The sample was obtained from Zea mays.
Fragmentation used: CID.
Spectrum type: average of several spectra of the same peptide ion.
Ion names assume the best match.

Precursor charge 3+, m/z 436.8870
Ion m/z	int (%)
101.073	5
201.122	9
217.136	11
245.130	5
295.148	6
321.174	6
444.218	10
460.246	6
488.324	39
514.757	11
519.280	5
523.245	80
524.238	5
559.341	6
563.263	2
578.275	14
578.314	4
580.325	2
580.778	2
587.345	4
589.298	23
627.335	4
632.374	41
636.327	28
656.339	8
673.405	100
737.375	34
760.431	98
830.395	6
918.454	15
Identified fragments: 321.174 -> y3+ +SSK, 523.245 -> y5+ +SD, 636.327 -> y6+ +L, 737.375 -> y7+ +T, 245.130 -> b2+ +IM, 444.218 -> b4+ +QA, 918.454 -> y9-H2O+, 524.238 -> y10-NH3++, 589.298 -> y11-H2O++, 217.136 -> a2+, 101.073 -> immonium Q
Proposed sequence: IMQAQTLSDSSK [secure]
Molecular formula: C53H93N15O21S; Calculated monoisotopic mass: 1307.6391 Da; Cleavages seen: 6 of 11; Residues whose order the peaks leave open: I1-M2, Q3-A4, S8-D9, S10-K12